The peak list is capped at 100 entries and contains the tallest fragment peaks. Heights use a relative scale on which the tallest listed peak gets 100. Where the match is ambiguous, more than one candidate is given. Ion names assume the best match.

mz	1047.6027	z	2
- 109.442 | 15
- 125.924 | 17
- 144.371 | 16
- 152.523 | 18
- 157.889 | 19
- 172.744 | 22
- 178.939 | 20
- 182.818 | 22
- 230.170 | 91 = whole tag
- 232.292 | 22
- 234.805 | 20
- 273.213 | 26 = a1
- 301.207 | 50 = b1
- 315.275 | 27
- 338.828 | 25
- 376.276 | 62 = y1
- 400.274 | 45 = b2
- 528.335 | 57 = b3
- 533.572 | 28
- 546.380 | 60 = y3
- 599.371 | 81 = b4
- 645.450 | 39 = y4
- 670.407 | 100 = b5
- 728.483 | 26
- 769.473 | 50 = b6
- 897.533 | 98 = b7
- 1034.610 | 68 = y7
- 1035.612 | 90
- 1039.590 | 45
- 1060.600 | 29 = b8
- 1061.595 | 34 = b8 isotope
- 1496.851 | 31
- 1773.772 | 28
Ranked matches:
1. (+229.16)-AVQAAVQYPYEVGIK(+229.16) (confidence 99%)
Molecular formula: C92[13C]8H158N20[15N]2O26
Mass error: -0.9 ppm
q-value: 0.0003
Taxon: Felis catus

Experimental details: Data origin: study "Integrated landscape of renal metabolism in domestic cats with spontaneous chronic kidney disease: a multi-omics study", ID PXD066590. Species: Felis catus. The sample: material: kidney cortex. The peptides come from proteins digested with trypsin. The instrument in this experiment was Orbitrap Fusion Lumos.